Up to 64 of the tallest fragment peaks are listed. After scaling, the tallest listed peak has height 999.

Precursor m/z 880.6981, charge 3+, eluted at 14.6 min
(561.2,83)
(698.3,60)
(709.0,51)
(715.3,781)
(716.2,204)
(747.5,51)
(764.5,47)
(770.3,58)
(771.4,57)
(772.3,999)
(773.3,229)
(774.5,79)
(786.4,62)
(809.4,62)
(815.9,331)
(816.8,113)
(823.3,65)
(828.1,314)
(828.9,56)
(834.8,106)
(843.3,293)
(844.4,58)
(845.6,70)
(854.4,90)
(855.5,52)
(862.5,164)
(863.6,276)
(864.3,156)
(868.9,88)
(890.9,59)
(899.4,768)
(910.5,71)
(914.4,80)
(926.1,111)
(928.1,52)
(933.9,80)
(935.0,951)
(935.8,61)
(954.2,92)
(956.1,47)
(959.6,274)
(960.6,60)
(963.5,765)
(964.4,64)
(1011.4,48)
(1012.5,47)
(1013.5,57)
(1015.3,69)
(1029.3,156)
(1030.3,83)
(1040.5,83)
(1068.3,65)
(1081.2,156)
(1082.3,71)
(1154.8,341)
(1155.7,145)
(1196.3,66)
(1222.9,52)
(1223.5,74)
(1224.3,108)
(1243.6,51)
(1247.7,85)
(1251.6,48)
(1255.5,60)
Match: FSFC(+57.02)C(+71.04)SPEPEAEAEAAAGPGPC(+57.02)ER (confidence 0.35)
Measured neutral mass: 2639.072 Da
Fragment matches:
m/z 772.3: y(7)+
m/z 935.0: b(17)++
m/z 715.3: y(6)+
m/z 899.4: b(16)++
m/z 963.5: b(18)++
m/z 828.1: b(14)++
m/z 843.3: y(8)+
m/z 773.3: y(7)+ isotope
m/z 1029.3: b(8)+
m/z 926.1: b(17)-H2O++
m/z 1040.5: b(20)++
m/z 561.2: y(4)+
m/z 1030.3: b(8)+ isotope
m/z 914.4: y(9)+
m/z 1255.5: b(10)+
m/z 844.4: y(8)+ isotope

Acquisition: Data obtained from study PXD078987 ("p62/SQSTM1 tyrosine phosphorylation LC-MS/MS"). The specimen is from Homo sapiens. The sample: strain: HEK293T; material: cells; genotype: Flag-p62 with kinase-dead Lck K273R overexpression; treatment: pervanadate; time: 24 h transfection, 20 min pervanadate; extract: anti-Flag immunoprecipitate, in-gel tryptic digest. The protease here was trypsin. Fragment spectra were generated by CID and measured on LTQ Orbitrap Elite. MS2 resolution: low (0.5 m/z tolerance).